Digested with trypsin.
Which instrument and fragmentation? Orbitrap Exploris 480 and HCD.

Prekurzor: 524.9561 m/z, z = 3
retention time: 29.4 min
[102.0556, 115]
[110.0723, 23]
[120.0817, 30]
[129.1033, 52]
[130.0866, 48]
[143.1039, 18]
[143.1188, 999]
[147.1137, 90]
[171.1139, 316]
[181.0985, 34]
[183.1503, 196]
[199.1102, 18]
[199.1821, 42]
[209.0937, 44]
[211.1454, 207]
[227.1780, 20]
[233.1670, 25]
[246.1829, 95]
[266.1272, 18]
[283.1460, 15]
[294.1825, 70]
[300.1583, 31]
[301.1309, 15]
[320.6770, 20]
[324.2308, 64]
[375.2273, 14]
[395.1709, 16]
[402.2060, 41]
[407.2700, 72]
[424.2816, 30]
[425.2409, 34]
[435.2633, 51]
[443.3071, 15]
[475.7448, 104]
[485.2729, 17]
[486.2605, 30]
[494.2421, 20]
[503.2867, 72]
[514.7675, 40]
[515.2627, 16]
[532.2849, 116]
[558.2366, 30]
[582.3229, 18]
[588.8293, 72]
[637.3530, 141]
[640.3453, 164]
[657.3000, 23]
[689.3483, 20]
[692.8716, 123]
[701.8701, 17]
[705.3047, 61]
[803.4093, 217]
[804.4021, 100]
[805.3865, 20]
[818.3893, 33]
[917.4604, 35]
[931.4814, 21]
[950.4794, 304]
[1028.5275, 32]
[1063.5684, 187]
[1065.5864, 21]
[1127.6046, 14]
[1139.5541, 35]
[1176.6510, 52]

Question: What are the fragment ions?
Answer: {"y_1": 147.1137, "y_2": 246.1829, "y_3": 375.2273, "y_4": 503.2867, "y_5": 640.3453, "y_5++": 320.6770, "y_6": 803.4093, "y_6++": 402.2060, "y_7": 950.4794, "y_7++": 475.7448, "y_8": 1063.5684, "y_8++": 532.2849, "y_9": 1176.6510, "y_9++": 588.8293, "y_10++": 637.3530, "y_10+++": 425.2409, "y_11++": 701.8701, "b_2": 171.1139, "b_3": 300.1583, "y_1-H2O": 129.1033, "y_1-NH3": 130.0866, "y_4-H2O": 485.2729, "y_4-NH3": 486.2605, "y_11-H2O++": 692.8716, "a_2": 143.1188, "int. PL-CO": 183.1503, "int. LL-CO": 199.1821, "int. PL": 211.1454, "int. LL": 227.1780, "int. HQ": 266.1272, "int. YH": 301.1309, "int. PLL": 324.2308, "int. HQE": 395.1709, "int. HQEV": 494.2421, "int. YHQE": 558.2366, "immonium E": 102.0556, "immonium H": 110.0723, "immonium F": 120.0817}

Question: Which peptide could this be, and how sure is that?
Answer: GIEPLLFYHQEVK 99%